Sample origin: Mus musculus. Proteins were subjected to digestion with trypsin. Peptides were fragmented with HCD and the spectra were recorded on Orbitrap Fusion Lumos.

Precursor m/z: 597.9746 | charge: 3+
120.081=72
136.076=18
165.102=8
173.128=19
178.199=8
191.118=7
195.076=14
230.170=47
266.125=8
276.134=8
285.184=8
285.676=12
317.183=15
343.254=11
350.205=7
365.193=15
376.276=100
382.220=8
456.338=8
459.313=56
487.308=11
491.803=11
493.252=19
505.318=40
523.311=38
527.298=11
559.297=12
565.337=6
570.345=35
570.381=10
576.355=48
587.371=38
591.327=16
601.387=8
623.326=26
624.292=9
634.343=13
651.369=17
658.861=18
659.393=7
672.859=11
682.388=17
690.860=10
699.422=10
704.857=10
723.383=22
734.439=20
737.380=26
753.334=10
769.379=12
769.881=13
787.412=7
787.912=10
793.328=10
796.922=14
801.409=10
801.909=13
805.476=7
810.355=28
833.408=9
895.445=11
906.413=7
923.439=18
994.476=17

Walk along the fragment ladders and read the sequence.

Precursor m/z 597.9746, charge 3+, neutral mass 1790.902 Da.

Reading the y ions from the C-terminus, with water plus a proton (19.018) as the start:
y1 376.276: +357.258 = K(+229.16)
y2 523.311: +147.035 = M(+15.99)
y3 651.369: +128.058 = Q
Subtracting the last y ion from MH+: 1140.54 = unidentified residues

Starting from a proton (1.007), the b series reads from the N-terminus:
b 365.193: +364.186 = unidentified residues
b 493.252: +128.059 = Q
b 624.292: +131.040 = M
b 753.334: +129.042 = E
b 810.355: +57.021 = G
b 923.439: +113.084 = L/I
b 994.476: +71.037 = A

From b 994.476, y 651.369 and the neutral mass: 147.07 = F

So far the sequence reads <gap 364.186>QMEGLAFQM[+15.9949]K[+229.1629], with masses in place of the unread parts. Read L as L or I.

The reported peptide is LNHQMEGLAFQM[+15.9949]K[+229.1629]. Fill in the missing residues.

364.186 = LNH (calculated 364.186)
The whole peptide comes to 1790.901 Da, against 1790.902 measured.

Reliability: 0.99
Ions assigned:
376.28	y1
523.31	y2
651.37	y3
365.19	b3
493.25	b4
624.29	b5
753.33	b6
810.36	b7
923.44	b8
994.48	b9
459.31	y2-64
587.37	y3-64
634.34	y3-17
734.44	y4-64
805.48	y5-64
793.33	b7-17
906.41	b8-17
895.45	a8
120.08	imm F
230.17	whole tag